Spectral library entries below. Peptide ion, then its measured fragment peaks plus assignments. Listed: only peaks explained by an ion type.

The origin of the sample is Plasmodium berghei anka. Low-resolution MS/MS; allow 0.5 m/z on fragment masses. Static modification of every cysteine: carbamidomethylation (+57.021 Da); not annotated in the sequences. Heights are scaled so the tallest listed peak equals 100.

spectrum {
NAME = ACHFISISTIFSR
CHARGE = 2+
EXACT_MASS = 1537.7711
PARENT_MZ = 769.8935
1308.5/6 y11+i
1307.5/17 y11
1171.5/31 y10+i
1170.5/99 y10
1024.3/25 y9+i
1023.4/100 y9
911.3/18 y8+i
910.3/90 y8
892.4/6 y8-H2O
824.3/4 y7+i
823.3/20 y7
734.3/4 y12(2+)
716.2/4 b6
711.2/4 y6+i
710.3/25 y6
698.1/4 b6-H2O
654.3/20 y11(2+)
629.2/7 b5
623.3/9 y5
601.2/6 a5
522.2/4 y4
516.1/26 b4
488.1/17 a4
409.2/7 y3
392.1/6 y3-NH3
370.1/3 b3+i
369.1/54 b3
351.1/6 b3-H2O
262.1/4 y2
245.1/5 y2-NH3
232.1/4 b2
175.1/9 y1
157.1/6 y1-H2O
}
Match confidence: near certain